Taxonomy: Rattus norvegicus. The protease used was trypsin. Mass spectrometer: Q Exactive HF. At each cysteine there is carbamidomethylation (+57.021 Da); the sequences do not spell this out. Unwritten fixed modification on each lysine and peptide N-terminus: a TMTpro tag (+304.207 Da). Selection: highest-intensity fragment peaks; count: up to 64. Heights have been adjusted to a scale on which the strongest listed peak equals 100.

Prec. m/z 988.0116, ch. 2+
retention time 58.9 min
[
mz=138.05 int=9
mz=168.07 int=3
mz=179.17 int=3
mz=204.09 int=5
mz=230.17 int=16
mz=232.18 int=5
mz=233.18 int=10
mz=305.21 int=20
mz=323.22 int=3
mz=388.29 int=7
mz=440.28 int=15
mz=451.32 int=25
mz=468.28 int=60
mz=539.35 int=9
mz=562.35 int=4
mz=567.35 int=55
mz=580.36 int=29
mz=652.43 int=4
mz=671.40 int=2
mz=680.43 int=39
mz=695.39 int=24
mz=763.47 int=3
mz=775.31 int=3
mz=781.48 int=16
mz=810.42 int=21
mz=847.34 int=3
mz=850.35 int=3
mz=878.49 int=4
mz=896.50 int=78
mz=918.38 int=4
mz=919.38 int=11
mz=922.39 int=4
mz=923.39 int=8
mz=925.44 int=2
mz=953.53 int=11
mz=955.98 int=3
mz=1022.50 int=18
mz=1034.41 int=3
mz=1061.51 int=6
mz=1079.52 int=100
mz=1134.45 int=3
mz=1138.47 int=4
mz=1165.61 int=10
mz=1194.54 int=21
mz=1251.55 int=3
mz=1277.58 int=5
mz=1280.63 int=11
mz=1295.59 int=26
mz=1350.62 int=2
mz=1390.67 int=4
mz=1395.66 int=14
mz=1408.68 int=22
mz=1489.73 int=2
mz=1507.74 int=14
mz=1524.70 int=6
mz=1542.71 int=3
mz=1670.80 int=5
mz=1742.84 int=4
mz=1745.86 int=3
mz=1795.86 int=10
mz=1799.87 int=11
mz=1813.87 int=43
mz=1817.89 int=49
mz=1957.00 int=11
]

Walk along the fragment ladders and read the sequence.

Precursor m/z 988.0116, charge 2+, neutral mass 1974.009 Da.

y ions read from the C-terminal end; the starting point is water plus a proton (19.018):
y1 451.32: +432.30 = K(+304.21)
y2 580.36: +129.04 = E
y3 695.39: +115.03 = D
y4 810.42: +115.03 = D
y5 925.44: +115.02 = D
y6 1022.50: +97.06 = P
y7 1079.52: +57.02 = G
y8 1194.54: +115.02 = D
y9 1295.59: +101.05 = T
y10 1408.68: +113.09 = L/I
y11 1507.74: +99.06 = V
Delta (MH+ - last y): 467.28 = Y with the terminal +304.21

Beginning at a proton (1.007), read the b ions from the N-terminus:
b1 468.28: +467.27 = Y with the terminal +304.21
b2 567.35: +99.07 = V
b3 680.43: +113.08 = L/I
b4 781.48: +101.05 = T
b5 896.50: +115.02 = D
b6 953.53: +57.03 = G
b8 1165.61: +212.08 = a gap that fits D + P (order open)
b9 1280.63: +115.02 = D
b10 1395.66: +115.03 = D
b11 1524.70: +129.04 = E
MH+ - H2O - last b ion: 432.31 = K(+304.21)

The sequence assigned to this spectrum is YVLTDGPDDDEK, and its computed mass is 1974.008 Da. Caveat: nothing in these steps tells L from I.

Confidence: high, 99%
Fragment annotation:
m/z 305.21: whole tag
m/z 440.28: a1
m/z 451.32: y1
m/z 468.28: b1
m/z 539.35: a2
m/z 562.35: y2-18
m/z 567.35: b2
m/z 580.36: y2
m/z 652.43: a3
m/z 680.43: b3
m/z 695.39: y3
m/z 763.47: b4-18
m/z 781.48: b4
m/z 810.42: y4
m/z 878.49: b5-18
m/z 896.50: b5
m/z 925.44: y5
m/z 953.53: b6
m/z 1022.50: y6
m/z 1061.51: y7-18
m/z 1079.52: y7
m/z 1165.61: b8
m/z 1194.54: y8
m/z 1277.58: y9-18
m/z 1280.63: b9
m/z 1295.59: y9
m/z 1390.67: y10-18
m/z 1395.66: b10
m/z 1408.68: y10
m/z 1489.73: y11-18
m/z 1507.74: y11
m/z 1524.70: b11